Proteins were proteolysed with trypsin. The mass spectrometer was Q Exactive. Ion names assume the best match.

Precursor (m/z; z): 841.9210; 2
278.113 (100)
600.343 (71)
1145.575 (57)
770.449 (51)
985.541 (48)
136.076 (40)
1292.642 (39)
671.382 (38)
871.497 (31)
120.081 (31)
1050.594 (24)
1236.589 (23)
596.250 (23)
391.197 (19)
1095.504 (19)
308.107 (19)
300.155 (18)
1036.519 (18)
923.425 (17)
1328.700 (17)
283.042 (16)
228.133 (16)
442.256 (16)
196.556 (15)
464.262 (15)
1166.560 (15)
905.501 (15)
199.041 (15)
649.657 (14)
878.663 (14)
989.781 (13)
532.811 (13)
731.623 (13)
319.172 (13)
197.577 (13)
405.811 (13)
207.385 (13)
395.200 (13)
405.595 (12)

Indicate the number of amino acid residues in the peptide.
The peptide is 15 residues long.

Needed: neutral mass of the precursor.
Neutral mass = 2 × (m/z − 1.00728) = 1681.827 Da.

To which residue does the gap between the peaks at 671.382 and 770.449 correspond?
For a gap of 99.067, the match is valine (V), with residue mass 99.068.

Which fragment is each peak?
319.172 (y(3)), 600.343 (y(6)), 671.382 (y(7)), 770.449 (y(8)), 871.497 (y(9)), 985.541 (y(10)), 1145.575 (y(11)), 1292.642 (y(12)), 278.113 (b(2)), 391.197 (b(3)), 228.133 (int(NI)), 308.107 (int(FC[Carbamidomethyl])), 120.081 (imm F), 136.076 (imm Y)

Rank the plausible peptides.
YNIFC[Carbamidomethyl]NTVAPLAGSR - 99%

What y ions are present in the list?
y3, y6, y7, y8, y9, y10, y11 and y12.

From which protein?
Peroxisomal multifunctional enzyme type 2 (HSD17B4, A0A671UV56), residues 183 to 197.

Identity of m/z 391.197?
Ion b(3) is the peak at m/z 391.197: the first 3 residues (YNI), charge 1+.